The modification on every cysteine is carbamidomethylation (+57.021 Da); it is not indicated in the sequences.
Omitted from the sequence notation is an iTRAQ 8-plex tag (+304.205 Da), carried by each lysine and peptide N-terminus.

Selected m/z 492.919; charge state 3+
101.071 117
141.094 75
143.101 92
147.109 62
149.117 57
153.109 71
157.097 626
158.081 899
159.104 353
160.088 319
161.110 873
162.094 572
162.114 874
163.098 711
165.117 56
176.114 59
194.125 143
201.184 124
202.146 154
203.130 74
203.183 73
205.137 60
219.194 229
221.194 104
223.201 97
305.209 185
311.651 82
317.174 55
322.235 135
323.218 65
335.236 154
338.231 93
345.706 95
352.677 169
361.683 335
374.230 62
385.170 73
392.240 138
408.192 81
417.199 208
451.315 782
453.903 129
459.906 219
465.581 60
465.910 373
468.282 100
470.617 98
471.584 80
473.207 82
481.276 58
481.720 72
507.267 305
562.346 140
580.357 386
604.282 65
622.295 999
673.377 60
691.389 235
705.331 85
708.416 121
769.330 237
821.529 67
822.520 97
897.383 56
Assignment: SDDM(+15.99)QEK (99%)
Formula: C46[13C]14H101N15[15N]2O23S
Monoisotopic mass: 1475.7387 Da
Bonds covered: 6 of 6
Taxon: Phaeodactylum tricornutum
Measured neutral mass: 1475.735 Da
Cleavage: one end was not made by the enzyme
Peak identities:
* 101.071 = Q immonium
* 305.209 = whole tag
* 345.706 = y3-H2O²⁺
* 392.240 = b1
* 451.315 = y1
* 471.584 = precursor-CH4SO³⁺
* 507.267 = b2
* 562.346 = y2-H2O
* 580.357 = y2
* 604.282 = b3-H2O
* 622.295 = b3
* 691.389 = y3-NH3
* 705.331 = b4-CH4SO
* 708.416 = y3
* 769.330 = b4
* 897.383 = b5

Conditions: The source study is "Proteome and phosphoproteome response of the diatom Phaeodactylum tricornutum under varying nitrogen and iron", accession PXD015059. The sample derives from Phaeodactylum tricornutum. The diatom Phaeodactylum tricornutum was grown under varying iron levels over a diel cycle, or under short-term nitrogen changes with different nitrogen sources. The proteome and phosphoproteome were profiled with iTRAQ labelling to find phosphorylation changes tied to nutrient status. Sample conditions: material: cells. The peptides result from digestion with trypsin. Spectra were acquired on LTQ Orbitrap Velos.